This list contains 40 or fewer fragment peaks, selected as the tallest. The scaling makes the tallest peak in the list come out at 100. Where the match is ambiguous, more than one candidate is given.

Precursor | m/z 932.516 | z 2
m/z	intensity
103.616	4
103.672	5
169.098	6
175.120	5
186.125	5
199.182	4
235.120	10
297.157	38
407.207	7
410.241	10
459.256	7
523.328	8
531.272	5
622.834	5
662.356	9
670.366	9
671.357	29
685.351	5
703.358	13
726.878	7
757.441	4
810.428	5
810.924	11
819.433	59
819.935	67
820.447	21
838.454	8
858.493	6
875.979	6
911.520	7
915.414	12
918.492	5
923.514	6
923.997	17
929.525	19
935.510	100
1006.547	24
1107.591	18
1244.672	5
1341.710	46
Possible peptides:
#1 ILPAQPHTAPPAPAQAQR (prob. 0.99)
Mods: none
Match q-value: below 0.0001
From protein: SPOR domain-containing protein (DVU_1247, Q72CN6)
Protein's organism: Nitratidesulfovibrio vulgaris
Residues whose order the peaks leave open: P3-Q5, P11-A12, P13-Q17
Labelled peaks: 169.098: internal PA, 175.120: y1, 199.182: a2, 235.120: internal PH, 297.157: internal PAQ, 407.207: internal PHTA, 410.241: internal LPAQ, 523.328: b5, 531.272: internal PAQPH, 622.834: y12 2+, 662.356: y13-H2O 2+, 670.366: y6, 671.357: y13 2+, 726.878: y14-NH3 2+, 757.441: b7, 810.428: y16-H2O 2+, 810.924: y16-NH3 2+, 819.433: y16 2+, 819.935: y16 2+ 13C, 838.454: y8, 858.493: b8, 875.979: y17 2+, 911.520: b9-H2O, 918.492: y9-NH3, 923.514: p-H2O 2+, 923.997: p-NH3 2+, 929.525: b9, 935.510: y9, 1006.547: y10, 1107.591: y11, 1341.710: y13

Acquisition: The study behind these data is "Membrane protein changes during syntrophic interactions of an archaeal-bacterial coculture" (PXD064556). The study covers Nitratidesulfovibrio vulgaris str. Hildenborough and Methanococcus maripaludis S2. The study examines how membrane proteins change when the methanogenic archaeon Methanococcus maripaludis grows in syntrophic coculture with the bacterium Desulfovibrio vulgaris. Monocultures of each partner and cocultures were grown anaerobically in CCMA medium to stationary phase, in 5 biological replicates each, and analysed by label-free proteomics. Sample conditions: material: whole cells; medium: CCMA medium, anaerobic, 37 °C; time: stationary phase. Proteolysis: trypsin. Mass spectrometer Orbitrap Exploris 480, fragmentation HCD.